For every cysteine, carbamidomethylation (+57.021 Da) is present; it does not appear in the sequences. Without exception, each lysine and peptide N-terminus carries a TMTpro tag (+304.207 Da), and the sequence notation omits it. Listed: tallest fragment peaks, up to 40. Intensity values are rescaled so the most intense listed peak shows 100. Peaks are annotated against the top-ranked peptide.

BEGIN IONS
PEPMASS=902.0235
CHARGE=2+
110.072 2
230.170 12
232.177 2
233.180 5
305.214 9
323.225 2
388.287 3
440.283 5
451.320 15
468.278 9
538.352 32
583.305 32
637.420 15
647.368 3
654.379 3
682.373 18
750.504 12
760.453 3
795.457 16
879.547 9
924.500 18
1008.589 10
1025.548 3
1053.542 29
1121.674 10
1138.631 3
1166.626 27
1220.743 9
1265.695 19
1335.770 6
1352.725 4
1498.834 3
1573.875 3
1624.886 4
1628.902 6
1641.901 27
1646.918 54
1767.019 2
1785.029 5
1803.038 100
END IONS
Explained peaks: 451.320 [y1 +K] | 538.352 [y2 +S] | 637.420 [y3 +V] | 750.504 [y4 +L] | 879.547 [y5 +E] | 1008.589 [y6 +E] | 1121.674 [y7 +L] | 1220.743 [y8 +V] | 1335.770 [y9 +D] | 468.278 [b1 +Y] | 583.305 [b2 +D] | 682.373 [b3 +V] | 795.457 [b4 +L] | 924.500 [b5 +E] | 1053.542 [b6 +E] | 1166.626 [b7 +L] | 1265.695 [b8 +V] | 1352.725 [b9 +S] | 654.379 [a3] | 1025.548 [a6] | 1138.631 [a7] | 1803.038 [precursor] | 305.214 [whole tag]
Match: YDVLEELVSK 0.99
Formula: C70[13C]14H137N13[15N]4O25
Precursor error: +0.1 ppm
Matched intensity: 74%
Cleavages seen: 9 of 9
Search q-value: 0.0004
Protein match: M-AAA protease-interacting protein 1, mitochondrial (MAIP1, A0A9F2R0G7)
Organism: Python bivittatus
Neutral mass: 1802.032 Da
Residues the ladder does not order: none

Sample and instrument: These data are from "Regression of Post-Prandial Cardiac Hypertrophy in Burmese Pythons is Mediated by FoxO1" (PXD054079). Sample source (organism): Python bivittatus. Conditions of this sample: material: heart ventricle tissue; mixed: pooled feeding timepoints (TMT multiplex). For digestion, trypsin was used. Instrument: Q Exactive HF-X. The peak lists were processed by MaxQuant, which moves fragments of known charge to their 1+ m/z.